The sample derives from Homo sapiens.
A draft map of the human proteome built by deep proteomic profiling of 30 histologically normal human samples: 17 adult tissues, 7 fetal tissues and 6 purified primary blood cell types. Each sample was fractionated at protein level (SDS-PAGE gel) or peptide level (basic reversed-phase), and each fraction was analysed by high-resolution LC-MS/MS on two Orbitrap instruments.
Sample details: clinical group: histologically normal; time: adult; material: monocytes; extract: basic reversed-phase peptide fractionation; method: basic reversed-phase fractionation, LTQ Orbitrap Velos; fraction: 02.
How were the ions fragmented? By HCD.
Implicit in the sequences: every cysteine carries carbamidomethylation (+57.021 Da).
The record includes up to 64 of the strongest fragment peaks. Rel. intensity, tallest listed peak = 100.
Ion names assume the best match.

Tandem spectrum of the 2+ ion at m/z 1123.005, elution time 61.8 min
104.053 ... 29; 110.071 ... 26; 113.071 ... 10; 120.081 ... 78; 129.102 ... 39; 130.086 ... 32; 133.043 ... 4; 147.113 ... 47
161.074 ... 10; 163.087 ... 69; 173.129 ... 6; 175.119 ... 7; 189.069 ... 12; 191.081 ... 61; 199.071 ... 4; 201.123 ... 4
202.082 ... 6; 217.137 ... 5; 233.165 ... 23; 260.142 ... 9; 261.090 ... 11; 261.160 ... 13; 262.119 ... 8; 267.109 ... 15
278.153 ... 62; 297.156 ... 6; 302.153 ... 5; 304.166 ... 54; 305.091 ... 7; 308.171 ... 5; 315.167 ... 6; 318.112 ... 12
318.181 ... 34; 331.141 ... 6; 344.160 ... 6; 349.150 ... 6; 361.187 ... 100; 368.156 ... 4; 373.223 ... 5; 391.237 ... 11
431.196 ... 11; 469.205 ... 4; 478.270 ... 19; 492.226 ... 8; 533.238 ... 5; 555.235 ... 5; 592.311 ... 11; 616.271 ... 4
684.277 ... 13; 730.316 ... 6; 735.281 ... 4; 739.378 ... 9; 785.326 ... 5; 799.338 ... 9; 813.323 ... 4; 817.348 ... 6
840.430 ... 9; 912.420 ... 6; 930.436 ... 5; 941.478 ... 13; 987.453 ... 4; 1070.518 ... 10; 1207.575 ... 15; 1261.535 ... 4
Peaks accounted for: 104.053 imm(M); 110.071 imm(H); 120.081 imm(F); 129.102 y_1-H2O; 130.086 y_1-NH3; 133.043 imm(C(cam)); 147.113 y_1; 161.074 internal GM-CO; 163.087 a_1; 173.129 internal SI-CO; 189.069 internal GM; 191.081 b_1; 201.123 internal SI; 202.082 internal NS; 260.142 y_2-H2O; 261.090 internal ME; 262.119 internal FN; 267.109 internal HE; 278.153 y_2; 297.156 internal NSI-H2O; 302.153 internal LGM; 304.166 b_2; 305.091 internal SCG; 308.171 internal GIH; 315.167 internal NSI; 318.112 internal GME; 331.141 internal CGI; 349.150 internal FNS; 361.187 b_3; 368.156 internal HET; 391.237 y_3; 431.196 internal LGME; 469.205 internal HETT; 478.270 y_4; 492.226 b_4; 592.311 y_5; 739.378 y_6; 840.430 y_7; 941.478 y_8; 1070.518 y_9; 1207.575 y_10
Candidate: [+43.0058]-FLGMESCGIHETTFNSIMK
P(correct): 0.99
Other contenders: none found
Calculated mass: 2244.0013 Da
Intensity explained: 82%
Bonds covered: 14 of 18
Order not fixed by the main ion series: E5-I9